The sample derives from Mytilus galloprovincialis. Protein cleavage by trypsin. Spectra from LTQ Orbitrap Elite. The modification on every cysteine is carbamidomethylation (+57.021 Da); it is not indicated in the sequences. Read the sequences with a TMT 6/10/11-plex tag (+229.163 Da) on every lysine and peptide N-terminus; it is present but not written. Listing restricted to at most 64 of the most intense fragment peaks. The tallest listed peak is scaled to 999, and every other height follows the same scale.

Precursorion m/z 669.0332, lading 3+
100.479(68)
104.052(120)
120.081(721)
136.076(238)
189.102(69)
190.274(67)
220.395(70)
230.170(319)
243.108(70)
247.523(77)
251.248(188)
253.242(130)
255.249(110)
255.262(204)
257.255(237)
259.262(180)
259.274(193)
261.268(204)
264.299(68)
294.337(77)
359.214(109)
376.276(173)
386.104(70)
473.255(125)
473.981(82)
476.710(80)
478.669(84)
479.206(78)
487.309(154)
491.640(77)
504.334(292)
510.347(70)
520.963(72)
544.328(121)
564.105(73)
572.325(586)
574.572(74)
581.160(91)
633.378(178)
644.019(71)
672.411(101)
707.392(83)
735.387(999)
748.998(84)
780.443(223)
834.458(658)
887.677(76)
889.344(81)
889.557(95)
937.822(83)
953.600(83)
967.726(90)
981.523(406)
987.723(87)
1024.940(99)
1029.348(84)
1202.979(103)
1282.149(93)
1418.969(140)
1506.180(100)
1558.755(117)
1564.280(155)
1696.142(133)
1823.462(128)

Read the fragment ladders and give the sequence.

For precursor m/z 669.0332 and charge 3+: neutral mass 2004.078 Da.

For the y series, read from the C-terminus and start from water plus a proton (19.018):
y1 376.276: +357.258 = K(+229.16)
y2 504.334: +128.058 = Q
y3 633.378: +129.044 = E
y4 780.443: +147.065 = F
Spacing between the final y ion and MH+: 1224.64 = an unresolved gap

b-ion series, N-terminus onward, starting at 1.007 (a proton):
b1 359.214: +358.207 = E with the terminal +229.16
b2 473.255: +114.041 = N
b3 572.325: +99.070 = V
b4 735.387: +163.062 = Y
b5 834.458: +99.071 = V
b6 981.523: +147.065 = F

The complement of y 780.443 lies 244.13 from b 981.523: a gap, perhaps F + P, or L/I + M

Result: ENVYVF(244.13 Da)FEQK, incomplete where a mass is shown.

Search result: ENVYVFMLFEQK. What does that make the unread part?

ML weighs 244.125, for the gap of 244.13.
The peptide's calculated mass is 2004.080 Da.

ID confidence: 0.99
Assigned peaks: [(104.052, "immonium M"), (120.081, "immonium F"), (136.076, "immonium Y"), (230.170, "whole tag"), (359.214, "b1"), (376.276, "y1"), (473.255, "b2"), (487.309, "y2-NH3"), (504.334, "y2"), (544.328, "a3"), (572.325, "b3"), (633.378, "y3"), (707.392, "a4"), (735.387, "b4"), (780.443, "y4"), (834.458, "b5"), (981.523, "b6")]